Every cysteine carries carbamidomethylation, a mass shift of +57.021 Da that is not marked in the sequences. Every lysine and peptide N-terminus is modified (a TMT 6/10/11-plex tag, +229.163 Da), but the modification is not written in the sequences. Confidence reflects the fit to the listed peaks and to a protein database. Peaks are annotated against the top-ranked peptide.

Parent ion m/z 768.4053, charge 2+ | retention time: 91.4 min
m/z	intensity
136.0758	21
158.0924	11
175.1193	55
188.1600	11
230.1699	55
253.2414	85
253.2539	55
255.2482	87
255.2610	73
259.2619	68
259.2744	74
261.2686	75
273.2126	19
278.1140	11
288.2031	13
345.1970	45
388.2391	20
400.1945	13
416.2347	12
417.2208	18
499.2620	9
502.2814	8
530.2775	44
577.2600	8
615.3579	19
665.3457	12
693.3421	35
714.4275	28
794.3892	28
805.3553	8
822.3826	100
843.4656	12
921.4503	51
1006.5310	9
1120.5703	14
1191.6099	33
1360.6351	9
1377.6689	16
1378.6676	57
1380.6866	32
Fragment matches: 175.1193 -> y1 +R, 417.2208 -> y4 +GGQ, 615.3579 -> y6 +VV, 714.4275 -> y7 +V, 843.4656 -> y8 +E, 1006.5310 -> y9 +Y, 1120.5703 -> y10 +N, 1191.6099 -> y11 +A, 345.1970 -> b1 +D, 416.2347 -> b2 +A, 530.2775 -> b3 +N, 693.3421 -> b4 +Y, 822.3826 -> b5 +E, 921.4503 -> b6 +V, 158.0924 -> y1-NH3, 400.1945 -> y4-NH3, 499.2620 -> y5-NH3, 805.3553 -> b5-NH3, 388.2391 -> a2, 502.2814 -> a3, 665.3457 -> a4, 794.3892 -> a5, 278.1140 -> int(NY), 136.0758 -> imm Y, 230.1699 -> tag ion
Likeliest peptide: DANYEVVVGGQR, firm
PTMs: only the fixed ones
Precursor error: +1.2 ppm
Explained intensity: 50%
Cleavages seen: 8 of 11
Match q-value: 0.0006
Observed mass: 1534.796 Da
Order taken from the database: G9-Q11

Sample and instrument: The origin of the sample is Mytilus galloprovincialis. Sample details: material: oocytes; multiplexed conditions: seawater control, DMSO 1.5 M, ethylene glycol 1.5 M, each cryoprotectant with flash freezing or monitored slow freezing; fraction: 2. The peptides come from proteins digested with trypsin. Data were collected on LTQ Orbitrap Elite.